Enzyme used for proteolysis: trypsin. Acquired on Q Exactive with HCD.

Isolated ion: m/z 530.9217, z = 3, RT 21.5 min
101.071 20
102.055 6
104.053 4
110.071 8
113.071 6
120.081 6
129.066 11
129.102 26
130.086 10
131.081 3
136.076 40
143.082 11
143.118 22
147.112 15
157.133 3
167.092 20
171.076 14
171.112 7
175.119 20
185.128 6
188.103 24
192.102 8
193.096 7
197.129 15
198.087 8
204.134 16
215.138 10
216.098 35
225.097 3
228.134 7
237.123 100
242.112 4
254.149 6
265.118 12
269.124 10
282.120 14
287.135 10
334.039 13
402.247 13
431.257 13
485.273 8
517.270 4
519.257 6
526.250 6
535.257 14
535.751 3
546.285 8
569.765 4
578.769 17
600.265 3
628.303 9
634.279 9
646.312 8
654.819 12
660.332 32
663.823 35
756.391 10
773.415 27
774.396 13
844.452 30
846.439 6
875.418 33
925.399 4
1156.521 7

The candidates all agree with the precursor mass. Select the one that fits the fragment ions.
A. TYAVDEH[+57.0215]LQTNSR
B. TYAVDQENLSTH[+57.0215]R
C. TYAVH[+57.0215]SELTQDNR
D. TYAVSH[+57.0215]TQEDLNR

The answer is D.

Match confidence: 0.90
Fragment matches: 101.07: immonium Q | 102.06: immonium E | 110.07: immonium H | 136.08: immonium Y | 175.12: y1 | 237.12: a2 | 265.12: b2 | 402.25: y3 | 517.27: y4 | 526.25: y8-H2O²⁺ | 535.26: y8²⁺ | 569.77: y9-H2O²⁺ | 578.77: y9²⁺ | 628.30: y10²⁺ | 646.31: y5 | 654.82: y11-H2O²⁺ | 663.82: y11²⁺ | 875.42: y7 | 1156.52: y9